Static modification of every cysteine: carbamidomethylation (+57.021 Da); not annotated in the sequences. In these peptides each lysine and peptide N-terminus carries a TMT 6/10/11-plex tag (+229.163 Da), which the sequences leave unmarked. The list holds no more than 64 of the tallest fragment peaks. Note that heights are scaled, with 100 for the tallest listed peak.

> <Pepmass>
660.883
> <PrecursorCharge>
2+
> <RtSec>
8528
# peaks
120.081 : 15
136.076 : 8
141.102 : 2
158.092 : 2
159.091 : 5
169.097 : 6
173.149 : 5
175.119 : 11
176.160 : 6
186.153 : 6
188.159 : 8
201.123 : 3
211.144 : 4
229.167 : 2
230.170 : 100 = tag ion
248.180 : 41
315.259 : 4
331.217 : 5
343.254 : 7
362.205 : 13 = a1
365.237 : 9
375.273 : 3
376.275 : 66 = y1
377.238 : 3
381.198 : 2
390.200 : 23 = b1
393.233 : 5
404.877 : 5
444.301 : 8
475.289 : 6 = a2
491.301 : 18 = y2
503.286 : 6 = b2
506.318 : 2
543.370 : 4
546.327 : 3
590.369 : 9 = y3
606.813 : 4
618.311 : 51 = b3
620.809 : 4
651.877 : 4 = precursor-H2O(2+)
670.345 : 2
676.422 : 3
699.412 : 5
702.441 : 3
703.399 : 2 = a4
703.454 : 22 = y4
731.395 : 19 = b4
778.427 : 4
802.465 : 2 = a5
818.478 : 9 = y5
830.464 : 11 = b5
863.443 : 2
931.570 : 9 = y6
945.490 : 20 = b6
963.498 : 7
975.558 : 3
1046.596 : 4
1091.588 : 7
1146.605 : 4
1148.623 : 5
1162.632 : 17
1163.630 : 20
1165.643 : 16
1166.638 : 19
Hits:
* CLDLVDK [very high, 99%]
Elemental formula: C52[13C]8H103N11[15N]2O17S
Monoisotopic mass: 1319.7525 Da
Bond coverage: 6 of 6
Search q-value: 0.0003
Source protein: Neurogenic locus notch homolog protein 3 (NOTCH3, Q9UM47)
Protein positions: 597-603
Protein's organism: Homo sapiens

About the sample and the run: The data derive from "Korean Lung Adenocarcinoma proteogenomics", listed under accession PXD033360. Material from Homo sapiens was analysed. Experimental condition: material: lung tissue; clinical group: never-smoker lung adenocarcinoma without EGFR or ALK alteration; extract: tryptic peptides, high-pH reversed-phase fraction, global proteome; fraction: 19. Protein cleavage by trypsin. Instrument and fragmentation method: Q Exactive, HCD.